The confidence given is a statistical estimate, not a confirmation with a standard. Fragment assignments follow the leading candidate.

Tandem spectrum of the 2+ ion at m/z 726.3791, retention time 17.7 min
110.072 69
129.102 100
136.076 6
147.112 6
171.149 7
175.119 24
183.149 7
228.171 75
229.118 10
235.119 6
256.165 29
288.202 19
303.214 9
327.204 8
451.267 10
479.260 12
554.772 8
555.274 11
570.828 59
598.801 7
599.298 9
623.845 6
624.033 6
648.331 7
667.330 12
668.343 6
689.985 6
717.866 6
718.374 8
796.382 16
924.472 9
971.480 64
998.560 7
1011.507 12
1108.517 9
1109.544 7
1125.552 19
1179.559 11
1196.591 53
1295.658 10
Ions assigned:
129.102  a1
136.076  imm(Y)
175.119  y1
228.171  a2
256.165  b2
288.202  y2
327.204  b3
554.772  y9-NH3²⁺
555.274  y9-NH3²⁺ isotope
598.801  y10²⁺
599.298  y10²⁺ isotope
648.331  y11²⁺
717.866  precursor-NH3²⁺
718.374  precursor-NH3²⁺ isotope
796.382  y6
924.472  y7
1011.507  y8
1108.517  y9-NH3
1125.552  y9
1179.559  y10-NH3
1196.591  y10
1295.658  y11
Rank 1: [+57.0215]-VVANSKESYELR
Certainty: 80%
Next best: something unlisted (confidence 20%)
Precursor neutral mass: 1450.744 Da

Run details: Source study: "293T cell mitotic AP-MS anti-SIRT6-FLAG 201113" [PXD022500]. Species of origin: Homo sapiens. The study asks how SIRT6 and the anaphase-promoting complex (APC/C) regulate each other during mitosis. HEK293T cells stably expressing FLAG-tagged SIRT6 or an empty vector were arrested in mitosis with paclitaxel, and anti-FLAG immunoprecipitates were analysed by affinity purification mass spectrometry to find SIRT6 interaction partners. The sample: strain: HEK293T; material: cells; treatment: paclitaxel (mitotic arrest); time: mitosis; medium: DMEM with 10% fetal bovine serum; extract: anti-FLAG immunoprecipitation, in-gel digest. Proteolysis: trypsin. Acquisition details: instrument Q Exactive HF, fragmentation HCD.